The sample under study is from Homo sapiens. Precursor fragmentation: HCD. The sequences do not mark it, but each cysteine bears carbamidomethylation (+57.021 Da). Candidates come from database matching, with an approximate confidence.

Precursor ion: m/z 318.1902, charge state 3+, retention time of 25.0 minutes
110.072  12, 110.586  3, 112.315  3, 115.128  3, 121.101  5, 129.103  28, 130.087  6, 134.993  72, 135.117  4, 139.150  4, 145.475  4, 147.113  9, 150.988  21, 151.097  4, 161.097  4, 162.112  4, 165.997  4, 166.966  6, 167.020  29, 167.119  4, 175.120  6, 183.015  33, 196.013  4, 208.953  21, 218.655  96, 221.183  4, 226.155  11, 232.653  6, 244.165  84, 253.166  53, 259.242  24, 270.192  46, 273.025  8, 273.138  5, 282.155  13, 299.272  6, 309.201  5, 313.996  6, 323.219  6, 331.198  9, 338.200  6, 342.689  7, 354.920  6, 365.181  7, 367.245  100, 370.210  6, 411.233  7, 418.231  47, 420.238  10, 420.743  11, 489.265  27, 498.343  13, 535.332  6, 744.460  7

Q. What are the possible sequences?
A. LRPPASSPK (0.99)

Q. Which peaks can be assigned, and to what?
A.
129.103: y1-H2O
130.087: y1-NH3
147.113: y1
175.120: b3-H2O++
226.155: y2-H2O
232.653: b4++
244.165: y2
253.166: b2-NH3
270.192: b2
331.198: y3
367.245: b3
411.233: y8-H2O++
418.231: y4
420.238: y8++
489.265: y5
535.332: b5

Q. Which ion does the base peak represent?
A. The ion b3 gives the peak at m/z 367.245; it corresponds to the first 3 residues (LRP), charge 1+.